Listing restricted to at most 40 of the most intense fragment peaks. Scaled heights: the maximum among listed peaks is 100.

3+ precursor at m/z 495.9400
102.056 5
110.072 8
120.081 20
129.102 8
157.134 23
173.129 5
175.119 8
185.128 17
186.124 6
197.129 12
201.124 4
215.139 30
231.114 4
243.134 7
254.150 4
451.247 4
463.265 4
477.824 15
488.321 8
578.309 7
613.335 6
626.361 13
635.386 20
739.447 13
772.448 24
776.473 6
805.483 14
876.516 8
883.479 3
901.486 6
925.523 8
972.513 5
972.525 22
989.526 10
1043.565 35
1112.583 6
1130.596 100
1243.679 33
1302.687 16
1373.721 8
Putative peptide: EILSAAEHFSIIR
Posterior probability: 0.99
Calculated mass: 1484.7987 Da
Explained intensity: 64%
Bond coverage: 9 of 12
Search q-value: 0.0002
From protein: RNA-binding protein MEX3D (MEX3D, Q86XN8)
Taxon: Homo sapiens
Peaks accounted for:
175.119	y1
488.321	y4
635.386	y5
772.448	y6
901.486	y7
451.247	y7(2+)
972.525	y8
1043.565	y9
1130.596	y10
1243.679	y11
243.134	b2
883.479	y7-H2O
1112.583	y10-H2O
613.335	y11-H2O(2+)
102.056	a1
215.139	a2
173.129	int. LS-CO
201.124	int. LS
110.072	Imm-H
120.081	Imm-F

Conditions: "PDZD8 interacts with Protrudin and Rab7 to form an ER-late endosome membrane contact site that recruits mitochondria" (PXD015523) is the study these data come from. The specimen is from Homo sapiens. Experimental condition: strain: HCT116; material: cells; treatment: DSP crosslinking; extract: immunoprecipitation, on-bead tryptic digest. Peptides were produced with trypsin as the protease. Acquisition was done on Q Exactive Plus. Note that fragments of known charge are reported as if singly charged.